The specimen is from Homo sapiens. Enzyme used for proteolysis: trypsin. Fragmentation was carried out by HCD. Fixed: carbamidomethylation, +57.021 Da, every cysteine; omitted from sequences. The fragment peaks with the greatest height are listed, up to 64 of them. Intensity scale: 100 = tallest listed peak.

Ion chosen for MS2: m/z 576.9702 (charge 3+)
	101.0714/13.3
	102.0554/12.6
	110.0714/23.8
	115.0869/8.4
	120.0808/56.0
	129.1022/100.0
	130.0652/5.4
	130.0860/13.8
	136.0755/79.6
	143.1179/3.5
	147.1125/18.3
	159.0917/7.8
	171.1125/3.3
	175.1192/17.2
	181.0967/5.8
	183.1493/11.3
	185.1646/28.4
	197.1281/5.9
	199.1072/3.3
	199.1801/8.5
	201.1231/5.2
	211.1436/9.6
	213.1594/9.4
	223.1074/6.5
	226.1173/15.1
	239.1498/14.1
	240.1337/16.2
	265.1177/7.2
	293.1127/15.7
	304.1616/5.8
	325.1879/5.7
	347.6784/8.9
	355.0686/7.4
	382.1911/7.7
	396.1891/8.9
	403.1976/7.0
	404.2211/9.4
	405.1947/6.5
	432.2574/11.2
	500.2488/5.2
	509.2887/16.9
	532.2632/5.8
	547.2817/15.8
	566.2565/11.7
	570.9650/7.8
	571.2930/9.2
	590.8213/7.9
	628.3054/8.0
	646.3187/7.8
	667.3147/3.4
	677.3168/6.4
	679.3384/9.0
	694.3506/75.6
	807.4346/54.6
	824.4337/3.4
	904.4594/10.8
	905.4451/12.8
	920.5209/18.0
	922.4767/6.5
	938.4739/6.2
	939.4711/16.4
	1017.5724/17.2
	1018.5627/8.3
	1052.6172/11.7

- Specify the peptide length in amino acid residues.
  Residue count: 13.

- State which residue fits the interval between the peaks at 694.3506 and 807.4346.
  The distance between the peaks is 113.0840, which fits the residue mass of leucine or isoleucine (L/I), 113.0841.

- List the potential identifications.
  QKYEYPLIFDREK
Confidence: confident, 99%
Alternative assignments: none in contention

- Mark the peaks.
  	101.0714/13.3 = a(1)
	102.0554/12.6 = E immonium
	110.0714/23.8 = ?
	115.0869/8.4 = ?
	120.0808/56.0 = b(2)-H2O^2
	129.1022/100.0 = y(1)-H2O
	130.0652/5.4 = ?
	130.0860/13.8 = y(1)-NH3
	136.0755/79.6 = Y immonium
	143.1179/3.5 = ?
	147.1125/18.3 = y(1)
	159.0917/7.8 = ?
	171.1125/3.3 = ?
	175.1192/17.2 = ?
	181.0967/5.8 = ?
	183.1493/11.3 = internal-PL-CO
	185.1646/28.4 = ?
	197.1281/5.9 = ?
	199.1072/3.3 = ?
	199.1801/8.5 = ?
	201.1231/5.2 = ?
	211.1436/9.6 = internal-PL
	213.1594/9.4 = ?
	223.1074/6.5 = ?
	226.1173/15.1 = ?
	239.1498/14.1 = b(2)-H2O
	240.1337/16.2 = b(2)-NH3
	265.1177/7.2 = internal-YE-CO
	293.1127/15.7 = internal-YE
	304.1616/5.8 = ?
	325.1879/5.7 = ?
	347.6784/8.9 = y(5)^2
	355.0686/7.4 = ?
	382.1911/7.7 = ?
	396.1891/8.9 = b(6)-H2O^2
	403.1976/7.0 = b(3)-NH3
	404.2211/9.4 = y(6)^2
	405.1947/6.5 = b(6)^2
	432.2574/11.2 = y(3)
	500.2488/5.2 = ?
	509.2887/16.9 = y(8)^2
	532.2632/5.8 = ?
	547.2817/15.8 = y(4)
	566.2565/11.7 = ?
	570.9650/7.8 = parent-H2O^3
	571.2930/9.2 = parent-NH3^3
	590.8213/7.9 = y(9)^2
	628.3054/8.0 = ?
	646.3187/7.8 = ?
	667.3147/3.4 = ?
	677.3168/6.4 = ?
	679.3384/9.0 = ?
	694.3506/75.6 = y(5)
	807.4346/54.6 = y(6)
	824.4337/3.4 = ?
	904.4594/10.8 = b(7)-H2O
	905.4451/12.8 = b(7)-NH3
	920.5209/18.0 = y(7)
	922.4767/6.5 = ?
	938.4739/6.2 = ?
	939.4711/16.4 = ?
	1017.5724/17.2 = y(8)
	1018.5627/8.3 = ?
	1052.6172/11.7 = ?

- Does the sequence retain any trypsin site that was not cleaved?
  Count: 2. Location: after K2 and R11.